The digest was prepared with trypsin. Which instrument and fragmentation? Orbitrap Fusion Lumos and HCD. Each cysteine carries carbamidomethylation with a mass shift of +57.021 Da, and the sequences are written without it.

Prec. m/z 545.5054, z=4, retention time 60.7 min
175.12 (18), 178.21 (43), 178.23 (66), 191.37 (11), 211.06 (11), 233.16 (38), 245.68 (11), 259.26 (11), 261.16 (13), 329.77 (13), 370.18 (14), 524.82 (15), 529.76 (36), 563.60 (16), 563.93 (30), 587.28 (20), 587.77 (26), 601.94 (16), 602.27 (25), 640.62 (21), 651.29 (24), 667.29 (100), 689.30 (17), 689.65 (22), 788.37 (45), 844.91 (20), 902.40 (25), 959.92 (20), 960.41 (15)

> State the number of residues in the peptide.
16 residues.

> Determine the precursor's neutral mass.
2177.992 Da = 4 × (m/z − 1.00728).

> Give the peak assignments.
mz,ion
175.12,y1
529.76,y8²⁺
587.28,y9²⁺
667.29,y10²⁺
788.37,y11²⁺
844.91,y12²⁺
563.60,y12³⁺
902.40,y13²⁺
601.94,y13³⁺
959.92,y14²⁺
689.30,y15³⁺
261.16,b2
587.77,b9-H2O²⁺
233.16,a2
563.93,y12³⁺ 13C

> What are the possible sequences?
- LFDDLK[+114.0429]CDAERENFHR (prob. 99%)

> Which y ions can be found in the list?
y1, y8, y9, y10, y11, y12, y13, y14 and y15.

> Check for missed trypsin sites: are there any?
1 skipped, after R11.